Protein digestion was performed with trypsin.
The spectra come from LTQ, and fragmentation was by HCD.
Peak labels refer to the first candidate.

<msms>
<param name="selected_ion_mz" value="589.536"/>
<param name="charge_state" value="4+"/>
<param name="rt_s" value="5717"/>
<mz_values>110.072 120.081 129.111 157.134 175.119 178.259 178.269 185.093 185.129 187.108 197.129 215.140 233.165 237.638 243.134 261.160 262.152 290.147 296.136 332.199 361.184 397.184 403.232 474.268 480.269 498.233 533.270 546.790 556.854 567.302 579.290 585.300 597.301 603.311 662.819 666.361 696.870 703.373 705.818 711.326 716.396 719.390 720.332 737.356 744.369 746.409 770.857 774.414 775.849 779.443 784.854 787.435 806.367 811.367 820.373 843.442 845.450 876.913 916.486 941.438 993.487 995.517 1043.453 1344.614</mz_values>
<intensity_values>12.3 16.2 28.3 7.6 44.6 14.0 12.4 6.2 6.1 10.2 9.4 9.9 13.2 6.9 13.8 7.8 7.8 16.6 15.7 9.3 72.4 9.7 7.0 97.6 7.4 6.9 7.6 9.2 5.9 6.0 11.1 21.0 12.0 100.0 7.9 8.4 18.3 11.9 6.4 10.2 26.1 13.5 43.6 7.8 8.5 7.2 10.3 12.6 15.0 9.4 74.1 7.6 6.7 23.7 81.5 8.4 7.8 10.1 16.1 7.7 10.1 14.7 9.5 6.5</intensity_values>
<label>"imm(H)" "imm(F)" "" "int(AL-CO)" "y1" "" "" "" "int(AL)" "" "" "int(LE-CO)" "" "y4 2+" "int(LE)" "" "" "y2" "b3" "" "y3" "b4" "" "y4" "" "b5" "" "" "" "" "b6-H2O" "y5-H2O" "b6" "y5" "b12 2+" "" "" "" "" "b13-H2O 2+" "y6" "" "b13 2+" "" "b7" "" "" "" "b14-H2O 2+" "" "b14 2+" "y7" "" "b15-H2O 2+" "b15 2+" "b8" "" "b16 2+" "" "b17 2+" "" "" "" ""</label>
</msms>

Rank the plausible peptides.
TGHTTVFVTHDQDEALELADR
Estimated confidence: firm, 99%